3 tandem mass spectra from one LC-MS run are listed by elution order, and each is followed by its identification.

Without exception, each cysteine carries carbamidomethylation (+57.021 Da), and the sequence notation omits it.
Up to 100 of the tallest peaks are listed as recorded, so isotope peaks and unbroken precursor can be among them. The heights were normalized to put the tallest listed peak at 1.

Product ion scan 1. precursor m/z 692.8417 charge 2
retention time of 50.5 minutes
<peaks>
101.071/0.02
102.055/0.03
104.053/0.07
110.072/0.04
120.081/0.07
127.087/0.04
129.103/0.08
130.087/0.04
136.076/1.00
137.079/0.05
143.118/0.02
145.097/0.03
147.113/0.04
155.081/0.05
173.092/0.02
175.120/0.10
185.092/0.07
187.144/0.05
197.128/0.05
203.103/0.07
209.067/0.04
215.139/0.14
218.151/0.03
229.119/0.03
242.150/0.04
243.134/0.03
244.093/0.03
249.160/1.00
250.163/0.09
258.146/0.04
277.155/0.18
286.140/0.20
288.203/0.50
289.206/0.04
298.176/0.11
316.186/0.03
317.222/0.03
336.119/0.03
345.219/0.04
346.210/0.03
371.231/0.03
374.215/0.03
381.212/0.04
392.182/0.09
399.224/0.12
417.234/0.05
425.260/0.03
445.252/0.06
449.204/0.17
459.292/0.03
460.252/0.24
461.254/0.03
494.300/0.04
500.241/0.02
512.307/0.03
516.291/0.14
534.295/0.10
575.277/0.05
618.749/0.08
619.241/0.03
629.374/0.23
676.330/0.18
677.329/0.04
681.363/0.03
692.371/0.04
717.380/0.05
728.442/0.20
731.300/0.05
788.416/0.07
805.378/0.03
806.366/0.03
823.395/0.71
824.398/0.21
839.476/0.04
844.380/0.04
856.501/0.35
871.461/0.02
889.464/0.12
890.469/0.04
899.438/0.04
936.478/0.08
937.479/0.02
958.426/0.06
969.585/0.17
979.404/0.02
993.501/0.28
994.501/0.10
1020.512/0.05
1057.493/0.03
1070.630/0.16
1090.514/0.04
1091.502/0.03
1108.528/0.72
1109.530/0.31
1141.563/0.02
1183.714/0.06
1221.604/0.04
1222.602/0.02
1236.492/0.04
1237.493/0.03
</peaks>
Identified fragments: 175.120 y1, 288.203 y2, 460.252 y4, 575.277 y5, 676.330 y6, 823.395 y7, 936.478 y8, 993.501 y9, 1108.528 y10, 1221.604 y11, 277.155 b2, 392.182 b3, 449.204 b4, 805.378 y7-H2O, 806.366 y7-NH3, 1090.514 y10-H2O, 1091.502 y10-NH3, 249.160 a2, 229.119 int ID, 286.140 int IDG, 399.224 int IDGI, 120.081 immonium F, 136.076 immonium Y, 137.079 immonium Y+i, 250.163 a2+i, 289.206 y2+i, 461.254 y4+i, 677.329 y6+i, 824.398 y7+i, 937.479 y8+i, 994.501 y9+i, 1109.530 y10+i, 1222.602 y11+i
Call: YIDGIFTDGDLR
Confidence: 99%
Modifications: none
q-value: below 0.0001
Measured neutral mass: 1383.669 Da
Apparently also in the isolation window: TTLTLQVIAAAQR [z=2] - 203.103 b2, 316.186 b3, 374.215 y3, 417.234 b4, 445.252 y4, 516.291 y5, 629.374 y6, 728.442 y7, 856.501 y8, 969.585 y9, 1070.630 y10, 1183.714 y11

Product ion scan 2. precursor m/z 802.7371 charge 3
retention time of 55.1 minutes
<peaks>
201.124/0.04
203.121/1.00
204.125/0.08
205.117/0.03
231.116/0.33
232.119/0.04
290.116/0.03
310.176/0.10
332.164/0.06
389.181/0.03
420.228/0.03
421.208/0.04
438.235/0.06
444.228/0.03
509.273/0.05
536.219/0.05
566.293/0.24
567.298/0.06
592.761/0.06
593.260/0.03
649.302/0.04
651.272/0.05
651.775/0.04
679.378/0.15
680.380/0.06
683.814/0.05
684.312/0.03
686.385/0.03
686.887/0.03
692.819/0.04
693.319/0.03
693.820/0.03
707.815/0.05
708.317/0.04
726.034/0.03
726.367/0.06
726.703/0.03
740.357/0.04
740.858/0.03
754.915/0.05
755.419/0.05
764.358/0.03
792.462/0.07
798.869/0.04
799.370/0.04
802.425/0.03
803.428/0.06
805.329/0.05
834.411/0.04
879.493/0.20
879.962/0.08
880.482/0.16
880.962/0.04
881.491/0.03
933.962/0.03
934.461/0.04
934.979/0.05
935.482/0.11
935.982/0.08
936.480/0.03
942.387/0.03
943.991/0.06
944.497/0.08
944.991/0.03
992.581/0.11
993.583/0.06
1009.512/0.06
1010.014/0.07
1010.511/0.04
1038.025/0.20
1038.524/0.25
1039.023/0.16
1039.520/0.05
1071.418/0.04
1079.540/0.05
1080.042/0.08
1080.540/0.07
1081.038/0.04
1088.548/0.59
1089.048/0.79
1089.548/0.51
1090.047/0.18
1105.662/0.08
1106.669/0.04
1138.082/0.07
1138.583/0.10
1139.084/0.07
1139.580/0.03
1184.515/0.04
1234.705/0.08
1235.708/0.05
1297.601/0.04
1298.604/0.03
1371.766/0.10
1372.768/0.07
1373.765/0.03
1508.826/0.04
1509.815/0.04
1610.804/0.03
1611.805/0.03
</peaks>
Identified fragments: 310.176 y2, 438.235 y3, 509.273 y4, 566.293 y5, 679.378 y6, 792.462 y7, 879.493 y8, 992.581 y9, 1105.662 y10, 1234.705 y11, 1371.766 y12, 686.385 y12²⁺, 1508.826 y13, 754.915 y13²⁺, 879.962 y15²⁺, 943.991 y16²⁺, 1009.512 y17²⁺, 1038.025 y18²⁺, 1088.548 y19²⁺, 726.034 y19³⁺, 1138.082 y20²⁺, 231.116 b2, 332.164 b3, 389.181 b4, 651.272 b11²⁺, 707.815 b12²⁺, 764.358 b13²⁺, 420.228 y3-H2O, 421.208 y3-NH3, 934.979 y16-H2O²⁺, 935.482 y16-NH3²⁺, 1079.540 y19-H2O²⁺, 1080.042 y19-NH3²⁺, 798.869 b14-H2O²⁺, 203.121 a2, 201.124 int VT, 290.116 int TGM, 204.125 a2+i, 232.119 b2+i, 567.298 y5+i, 651.775 b11²⁺+i, 680.380 y6+i, 686.887 y12²⁺+i, 708.317 b12²⁺+i, 726.367 y19³⁺+i, 726.703 y19³⁺+2i, 755.419 y13²⁺+i, 799.370 b14-H2O²⁺+i, 880.482 y8+i, 881.491 y8+2i, 935.982 y16-NH3²⁺+i, 936.480 y16-NH3²⁺+2i, 944.497 y16²⁺+i, 944.991 y16²⁺+2i, 993.583 y9+i, 1010.014 y17²⁺+i, 1010.511 y17²⁺+2i, 1038.524 y18²⁺+i, 1039.023 y18²⁺+2i, 1039.520 y18²⁺+3i, 1080.540 y19-NH3²⁺+i, 1081.038 y19-NH3²⁺+2i, 1089.048 y19²⁺+i, 1089.548 y19²⁺+2i, 1090.047 y19²⁺+3i, 1106.669 y10+i, 1138.583 y20²⁺+i, 1139.084 y20²⁺+2i, 1139.580 y20²⁺+3i, 1235.708 y11+i, 1372.768 y12+i, 1373.765 y12+2i, 1509.815 y13+i
Call: MVTGMQSYHHELLSLLGAQYK
Confidence: 99%
Modifications: none
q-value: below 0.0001
Measured neutral mass: 2405.189 Da

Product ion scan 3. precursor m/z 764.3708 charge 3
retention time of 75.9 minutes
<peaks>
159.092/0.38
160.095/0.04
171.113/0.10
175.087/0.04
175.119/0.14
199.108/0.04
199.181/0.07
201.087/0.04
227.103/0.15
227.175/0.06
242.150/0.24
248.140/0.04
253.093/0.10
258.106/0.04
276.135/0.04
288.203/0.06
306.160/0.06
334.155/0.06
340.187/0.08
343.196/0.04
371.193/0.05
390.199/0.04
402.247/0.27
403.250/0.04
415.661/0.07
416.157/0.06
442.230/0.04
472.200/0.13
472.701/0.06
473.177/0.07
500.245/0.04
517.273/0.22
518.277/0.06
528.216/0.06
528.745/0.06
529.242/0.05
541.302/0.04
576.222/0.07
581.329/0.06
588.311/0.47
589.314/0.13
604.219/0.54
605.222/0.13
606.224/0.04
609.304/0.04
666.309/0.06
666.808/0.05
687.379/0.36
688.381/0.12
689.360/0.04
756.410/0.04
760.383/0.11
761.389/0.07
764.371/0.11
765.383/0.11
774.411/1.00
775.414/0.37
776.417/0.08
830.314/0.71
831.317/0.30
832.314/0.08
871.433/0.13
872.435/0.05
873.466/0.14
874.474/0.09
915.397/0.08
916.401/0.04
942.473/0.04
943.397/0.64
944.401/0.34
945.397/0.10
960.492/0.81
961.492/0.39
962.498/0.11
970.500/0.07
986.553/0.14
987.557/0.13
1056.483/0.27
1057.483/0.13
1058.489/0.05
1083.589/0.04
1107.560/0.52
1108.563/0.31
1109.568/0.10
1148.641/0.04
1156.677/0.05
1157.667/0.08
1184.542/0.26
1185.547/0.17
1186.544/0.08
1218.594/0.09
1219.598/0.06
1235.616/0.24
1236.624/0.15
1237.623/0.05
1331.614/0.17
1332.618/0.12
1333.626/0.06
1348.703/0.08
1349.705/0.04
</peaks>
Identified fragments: 175.119 y1, 288.203 y2, 402.247 y3, 517.273 y4, 588.311 y5, 687.379 y6, 774.411 y7, 960.492 y8, 1107.560 y9, 1235.616 y10, 1348.703 y11, 253.093 b2, 416.157 b3, 473.177 b4, 604.219 b5, 830.314 b7, 415.661 b7²⁺, 943.397 b8, 472.200 b8²⁺, 1056.483 b9, 528.745 b9²⁺, 1184.542 b10, 1331.614 b11, 666.309 b11²⁺, 500.245 y4-NH3, 942.473 y8-H2O, 1218.594 y10-NH3, 609.304 y10-H2O²⁺, 576.222 a5, 915.397 a8, 764.371 precursor³⁺, 171.113 int VA, 199.108 int PE-CO, 199.181 int IL-CO, 227.103 int PE, 227.175 int IL, 242.150 int LQ, 248.140 int QF-CO, 276.135 int QF, 306.160 int FW-CO, 334.155 int FW, 340.187 int PEI, 581.329 int PEILQ, 159.092 immonium W, 160.095 immonium W+i, 403.250 y3+i, 472.701 b8²⁺+i, 518.277 y4+i, 529.242 b9²⁺+i, 589.314 y5+i, 605.222 b5+i, 606.224 b5+2i, 666.808 b11²⁺+i, 688.381 y6+i, 775.414 y7+i, 776.417 y7+2i, 831.317 b7+i, 832.314 b7+2i, 916.401 a8+i, 944.401 b8+i, 945.397 b8+2i, 961.492 y8+i, 962.498 y8+2i, 1057.483 b9+i, 1058.489 b9+2i, 1108.563 y9+i, 1109.568 y9+2i, 1185.547 b10+i, 1186.544 b10+2i, 1219.598 y10-NH3+i, 1236.624 y10+i, 1237.623 y10+2i, 1332.618 b11+i, 1333.626 b11+2i, 1349.705 y11+i
Call: HDYGMPEILQFWSVADNIR
Confidence: 99%
Modifications: none
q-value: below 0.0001
Measured neutral mass: 2290.091 Da

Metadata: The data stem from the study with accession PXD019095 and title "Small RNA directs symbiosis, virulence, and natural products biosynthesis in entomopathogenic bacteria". Organism of origin: Photorhabdus laumondii. Enzymatic digestion was performed using trypsin. Note that the instrument was Q Exactive.